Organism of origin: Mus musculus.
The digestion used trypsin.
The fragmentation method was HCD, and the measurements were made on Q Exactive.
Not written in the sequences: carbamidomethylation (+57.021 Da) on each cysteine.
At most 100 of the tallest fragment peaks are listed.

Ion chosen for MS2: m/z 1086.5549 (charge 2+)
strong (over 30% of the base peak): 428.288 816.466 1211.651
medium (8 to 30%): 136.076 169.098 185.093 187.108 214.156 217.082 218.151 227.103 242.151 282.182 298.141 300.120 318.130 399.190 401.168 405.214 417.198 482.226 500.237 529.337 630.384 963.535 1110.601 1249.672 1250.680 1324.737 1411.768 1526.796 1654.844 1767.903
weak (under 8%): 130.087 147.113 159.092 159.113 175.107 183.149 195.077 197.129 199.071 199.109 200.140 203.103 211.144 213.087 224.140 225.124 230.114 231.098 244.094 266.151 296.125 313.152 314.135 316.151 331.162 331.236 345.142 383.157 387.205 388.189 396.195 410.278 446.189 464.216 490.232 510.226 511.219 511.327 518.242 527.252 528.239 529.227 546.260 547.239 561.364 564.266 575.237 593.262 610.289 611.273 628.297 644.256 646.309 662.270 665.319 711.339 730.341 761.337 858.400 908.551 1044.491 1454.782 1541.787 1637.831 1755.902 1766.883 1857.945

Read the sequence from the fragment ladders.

The precursor at m/z 1086.5549 with charge 2+ has a neutral mass of 2171.095 Da.

The y-ion series, read from the C-terminus, with a start of 19.018 (water plus a proton):
y1 147.113: +128.095 = K
y2 218.151: +71.038 = A
y3 331.236: +113.085 = L/I
y4 428.288: +97.052 = P
y5 529.337: +101.049 = T
y6 630.384: +101.047 = T
y7 816.466: +186.082 = W
y8 963.535: +147.069 = F
y9 1110.601: +147.066 = F
y10 1211.651: +101.050 = T
y11 1324.737: +113.086 = L/I
y12 1411.768: +87.031 = S
y13 1526.796: +115.028 = D
y14 1654.844: +128.048 = Q
y15 1755.902: +101.058 = T
Last y ion to MH+: 416.20 = a gap, not read here

In the b series, reading runs from the N-terminus and begins at a proton (1.007):
b2 187.108: +186.101 = perhaps S + V (order unknown)
b3 316.151: +129.043 = E
b4 417.198: +101.047 = T
b6 646.309: +229.111 = perhaps Q + T (order unknown)
b7 761.337: +115.028 = D

Partial sequence: <gap 186.101>ETTQDSLTFFWTTPLAK. Mass does not tell L from I, so L stands for either.

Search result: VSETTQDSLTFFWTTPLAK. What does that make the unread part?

VS accounts for the 186.101 gap (calc. 186.100).
Calculated mass 2171.079 Da; observed 2171.095 Da.

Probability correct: 99%
Fragment matches:
y1-NH3	130.087
y1	147.113
imm(W)	159.092
a2	159.113
b2-H2O	169.098
TT-CO internal	175.107
PL-CO internal	183.149
TT-H2O internal	185.093
b2	187.108
SE-H2O internal	199.071
TP internal	199.109
y2-H2O	200.140
TT internal	203.103
PL internal	211.144
ET-H2O internal	213.087
SE internal	217.082
y2	218.151
TQ internal	230.114
ET internal	231.098
QD internal	244.094
PLA internal	282.182
b3-H2O	298.141
SET-H2O internal	300.120
TTQ-H2O internal	313.152
b3	316.151
SET internal	318.130
TTQ internal	331.162
y3	331.236
TQD internal	345.142
TFF internal	396.195
b4-H2O	399.190
y4-H2O	410.278
b4	417.198
y4	428.288
TTQD internal	446.189
b5-H2O	500.237
y5-H2O	511.327
y5	529.337
b6-H2O	628.297
y6	630.384
b6	646.309
b7	761.337
y7	816.466
y8	963.535
b10-H2O	1044.491
y9	1110.601
y10	1211.651
y11	1324.737
y12	1411.768
y13	1526.796
y14-NH3	1637.831
y14	1654.844
y15	1755.902
Further peaks fit a co-eluting peptide: QLYPESGFPEDFSILTTVK/2 at m/z 1086.06, with b2 242.151, b3 405.214, y5 561.364, y8 908.551, y11 1249.672, y16 1766.883